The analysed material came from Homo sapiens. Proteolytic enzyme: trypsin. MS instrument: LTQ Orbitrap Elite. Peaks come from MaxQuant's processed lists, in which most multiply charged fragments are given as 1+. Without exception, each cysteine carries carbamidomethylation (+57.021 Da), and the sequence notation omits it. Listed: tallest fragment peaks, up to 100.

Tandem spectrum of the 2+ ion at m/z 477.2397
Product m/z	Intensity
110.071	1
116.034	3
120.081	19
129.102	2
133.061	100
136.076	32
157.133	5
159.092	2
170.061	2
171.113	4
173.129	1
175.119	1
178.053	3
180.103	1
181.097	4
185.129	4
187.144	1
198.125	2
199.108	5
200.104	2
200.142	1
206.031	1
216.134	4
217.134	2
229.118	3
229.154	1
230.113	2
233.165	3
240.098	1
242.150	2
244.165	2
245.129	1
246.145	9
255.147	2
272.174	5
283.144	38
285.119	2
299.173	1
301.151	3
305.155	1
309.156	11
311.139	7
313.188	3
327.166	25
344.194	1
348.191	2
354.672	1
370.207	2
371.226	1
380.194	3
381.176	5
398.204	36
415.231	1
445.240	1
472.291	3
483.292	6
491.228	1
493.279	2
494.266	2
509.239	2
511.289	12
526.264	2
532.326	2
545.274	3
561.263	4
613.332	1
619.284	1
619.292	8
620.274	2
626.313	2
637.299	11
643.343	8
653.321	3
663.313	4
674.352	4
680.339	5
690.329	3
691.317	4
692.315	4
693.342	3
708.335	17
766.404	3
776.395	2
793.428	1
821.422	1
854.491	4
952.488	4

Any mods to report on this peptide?
Negative.

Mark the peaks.
133.061 is y1 +N, 246.145 is y2 +L, 445.240 is y4 +QA, 643.343 is y6 +PT, 311.139 is b2 +YF, 509.239 is b4 +PT, 637.299 is b5 +Q, 708.335 is b6 +A, 821.422 is b7 +L, 116.034 is y1-17, 229.118 is y2-17, 299.173 is y3-18, 626.313 is y6-17, 491.228 is b4-18, 619.284 is b5-18, 620.274 is b5-17, 690.329 is b6-18, 283.144 is a2, 380.194 is a3, 680.339 is a6, 793.428 is a7, 157.133 is int(AL-28), 171.113 is int(PT-28), 181.097 is int(PT-18), 185.129 is int(AL), 199.108 is int(PT), 200.104 is int(QA), 217.134 is int(FP-28), 230.113 is int(TQ), 245.129 is int(FP), 301.151 is int(TQA), 309.156 is int(PTQ-18), 313.188 is int(QAL), 327.166 is int(PTQ), 398.204 is int(PTQA), 511.289 is int(PTQAL), 120.081 is F immonium, 136.076 is Y immonium

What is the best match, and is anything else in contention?
YFPTQALN
Assignment confidence: 95%

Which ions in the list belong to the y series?
y1, y2, y4 and y6.

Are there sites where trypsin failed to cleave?
None.

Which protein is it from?
ADP/ATP translocase 1 (SLC25A4, P12235), residues 81 to 88 (shared; other genes: 3).

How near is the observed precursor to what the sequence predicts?
A theoretical m/z of 477.2400 puts the error at -0.6 ppm.